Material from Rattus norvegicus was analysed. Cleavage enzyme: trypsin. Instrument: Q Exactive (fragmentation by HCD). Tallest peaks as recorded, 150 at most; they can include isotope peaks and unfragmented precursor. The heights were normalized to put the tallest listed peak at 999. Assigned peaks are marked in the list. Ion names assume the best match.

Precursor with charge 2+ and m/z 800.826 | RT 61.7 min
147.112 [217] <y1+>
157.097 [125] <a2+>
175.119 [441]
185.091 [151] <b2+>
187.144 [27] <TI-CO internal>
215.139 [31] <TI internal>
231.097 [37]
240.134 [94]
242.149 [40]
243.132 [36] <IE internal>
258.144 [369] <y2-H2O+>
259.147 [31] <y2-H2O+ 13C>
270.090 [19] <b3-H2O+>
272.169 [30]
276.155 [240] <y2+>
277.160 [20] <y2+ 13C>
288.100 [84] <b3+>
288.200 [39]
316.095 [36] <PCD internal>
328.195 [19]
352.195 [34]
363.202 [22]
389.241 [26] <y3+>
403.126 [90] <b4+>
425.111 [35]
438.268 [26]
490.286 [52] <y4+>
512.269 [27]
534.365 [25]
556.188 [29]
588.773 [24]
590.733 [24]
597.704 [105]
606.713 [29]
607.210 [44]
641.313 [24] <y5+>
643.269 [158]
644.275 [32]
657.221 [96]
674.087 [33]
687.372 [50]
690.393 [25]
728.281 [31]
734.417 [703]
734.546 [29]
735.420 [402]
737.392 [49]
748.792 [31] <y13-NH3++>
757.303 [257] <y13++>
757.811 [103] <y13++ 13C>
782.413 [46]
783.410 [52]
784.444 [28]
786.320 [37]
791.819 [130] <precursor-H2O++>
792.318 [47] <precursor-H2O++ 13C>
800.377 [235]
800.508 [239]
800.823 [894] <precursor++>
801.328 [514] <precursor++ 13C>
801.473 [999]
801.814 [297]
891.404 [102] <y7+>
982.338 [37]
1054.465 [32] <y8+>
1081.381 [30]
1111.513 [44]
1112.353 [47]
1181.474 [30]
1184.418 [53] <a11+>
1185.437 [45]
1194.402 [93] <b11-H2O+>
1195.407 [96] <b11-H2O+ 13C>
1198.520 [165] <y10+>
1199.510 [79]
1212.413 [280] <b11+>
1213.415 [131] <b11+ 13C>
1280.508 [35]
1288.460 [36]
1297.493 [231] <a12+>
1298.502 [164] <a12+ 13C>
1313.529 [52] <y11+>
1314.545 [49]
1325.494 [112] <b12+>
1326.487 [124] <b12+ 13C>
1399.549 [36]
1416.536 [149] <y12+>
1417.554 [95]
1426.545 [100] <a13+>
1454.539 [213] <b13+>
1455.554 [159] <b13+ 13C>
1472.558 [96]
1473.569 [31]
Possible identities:
#1 SPCDSGYSYETIEK + a sodium ion in place of a proton (+21.982 Da) (site open), 0.90
Source protein: Microtubule-associated protein 1B (Map1b, P15205); Protein positions: 1908-1921; Precursor neutral mass: 1599.637 Da